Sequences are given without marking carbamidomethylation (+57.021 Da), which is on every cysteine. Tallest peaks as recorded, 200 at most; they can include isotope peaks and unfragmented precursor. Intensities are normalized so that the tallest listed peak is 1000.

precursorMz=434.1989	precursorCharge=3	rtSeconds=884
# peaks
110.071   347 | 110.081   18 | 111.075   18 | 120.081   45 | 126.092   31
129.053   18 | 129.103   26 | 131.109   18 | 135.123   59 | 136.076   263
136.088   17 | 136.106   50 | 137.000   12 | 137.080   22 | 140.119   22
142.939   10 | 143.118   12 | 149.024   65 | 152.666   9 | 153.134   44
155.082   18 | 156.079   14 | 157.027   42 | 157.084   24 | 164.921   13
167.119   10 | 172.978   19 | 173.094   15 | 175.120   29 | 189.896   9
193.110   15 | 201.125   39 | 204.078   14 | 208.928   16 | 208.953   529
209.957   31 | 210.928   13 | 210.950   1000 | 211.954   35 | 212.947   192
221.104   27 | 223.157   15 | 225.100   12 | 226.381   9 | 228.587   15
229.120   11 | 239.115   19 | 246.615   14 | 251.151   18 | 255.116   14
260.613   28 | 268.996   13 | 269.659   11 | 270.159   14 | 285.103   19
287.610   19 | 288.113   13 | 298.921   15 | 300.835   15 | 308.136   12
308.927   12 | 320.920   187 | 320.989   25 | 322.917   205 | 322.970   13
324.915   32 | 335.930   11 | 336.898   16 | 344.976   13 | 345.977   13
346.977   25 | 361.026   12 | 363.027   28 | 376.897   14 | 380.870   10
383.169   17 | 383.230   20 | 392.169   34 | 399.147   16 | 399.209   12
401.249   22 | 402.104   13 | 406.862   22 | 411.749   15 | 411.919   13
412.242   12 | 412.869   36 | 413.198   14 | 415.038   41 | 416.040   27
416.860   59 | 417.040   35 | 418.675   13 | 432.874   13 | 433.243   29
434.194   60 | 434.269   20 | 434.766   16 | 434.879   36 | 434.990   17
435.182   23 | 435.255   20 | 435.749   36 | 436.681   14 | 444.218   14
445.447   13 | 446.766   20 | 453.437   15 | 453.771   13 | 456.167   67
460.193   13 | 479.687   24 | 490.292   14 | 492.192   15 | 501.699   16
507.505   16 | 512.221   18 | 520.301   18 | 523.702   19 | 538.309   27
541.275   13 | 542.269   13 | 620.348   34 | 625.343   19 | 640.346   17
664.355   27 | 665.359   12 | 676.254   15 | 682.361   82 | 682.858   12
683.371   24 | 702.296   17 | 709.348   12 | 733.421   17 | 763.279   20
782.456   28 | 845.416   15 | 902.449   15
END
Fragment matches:
110.07: imm H
111.08: imm H M+1
120.08: imm F
135.12: y1-H2O
136.08: imm Y
136.11: y1-NH3
153.13: y1
201.13: y3^2
221.10: b2-CH4SO
228.59: b4^2
269.66: y4^2
285.10: b2
383.17: int GSHT
392.17: b4-CH4SO
399.15: b3
401.25: y3
412.87: precursor-CH4SO^3
456.17: b4
492.19: b9-H2O^2
520.30: y4-H2O
538.31: y4
625.34: y5
664.36: y6-H2O
665.36: y6-H2O M+1
676.25: b6
682.36: y6
763.28: b7
845.42: y7
902.45: y8
Match: HM(ox)NGYGSHTFK(+6)
Match confidence: probable
Alternative assignments: none in contention
Error: -1.0 ppm; Intensity explained: 25%; Neutral mass: 1299.575 Da; Stretches of unproven order: H1-M2, T9-F10

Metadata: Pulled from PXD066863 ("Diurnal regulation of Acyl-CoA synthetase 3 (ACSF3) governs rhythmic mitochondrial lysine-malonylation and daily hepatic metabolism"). The sample is from Mus musculus. Sample conditions: material: liver; genotype: Acsf3 knockdown (sh-Acsf3); time: 21 hour; extract: anti-malonyl-lysine antibody enrichment; spike-in: heavy SILAC liver reference mix. Proteins were subjected to digestion with trypsin. Note that the data were acquired on Orbitrap Exploris 480 with HCD fragmentation.